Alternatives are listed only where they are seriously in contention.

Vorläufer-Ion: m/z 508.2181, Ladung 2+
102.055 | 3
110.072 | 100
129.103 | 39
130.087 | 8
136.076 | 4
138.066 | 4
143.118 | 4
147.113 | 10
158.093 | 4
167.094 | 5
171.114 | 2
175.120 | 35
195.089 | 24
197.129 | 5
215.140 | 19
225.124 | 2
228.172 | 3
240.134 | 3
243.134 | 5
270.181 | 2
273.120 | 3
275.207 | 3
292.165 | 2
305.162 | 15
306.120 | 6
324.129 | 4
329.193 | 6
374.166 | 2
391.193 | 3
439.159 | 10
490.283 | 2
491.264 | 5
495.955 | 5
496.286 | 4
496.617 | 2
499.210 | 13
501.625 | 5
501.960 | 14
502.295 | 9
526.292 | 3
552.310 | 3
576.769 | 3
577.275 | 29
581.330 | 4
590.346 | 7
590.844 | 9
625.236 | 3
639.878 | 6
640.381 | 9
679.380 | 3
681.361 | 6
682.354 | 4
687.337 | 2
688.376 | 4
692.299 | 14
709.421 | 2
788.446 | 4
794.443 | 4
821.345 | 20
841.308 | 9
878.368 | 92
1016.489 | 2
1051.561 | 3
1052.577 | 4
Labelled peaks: imm. E (102.055); imm. H (110.072); y1-NH3 (158.093); a2 (167.094); y1 (175.120); b2 (195.089); y2-NH3 (273.120); b3-H2O (306.120); b3 (324.129); y3-NH3 (374.166); y3 (391.193); b4 (439.159); p-H2O^2+ (499.210); y4 (577.275); b5 (625.236); y5 (692.299); y6 (821.345); b7 (841.308); y7 (878.368)
Interpretation: HGEDWTDR
Confidence: 99%
Modifications: none | Formula: C42H58N14O16 | Precursor error: +6.0 ppm | Intensity explained: 59% | Bonds covered: 6 of 7 | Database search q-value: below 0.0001 | Protein's organism: Nitratidesulfovibrio vulgaris | Observed mass: 1014.422 Da | Stretches of unproven order: T6-D7

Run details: Species listed for the study: Nitratidesulfovibrio vulgaris str. Hildenborough and Methanococcus maripaludis S2. Digestion of the proteins employed trypsin. Fragment spectra were generated by HCD and measured on Orbitrap Exploris 480.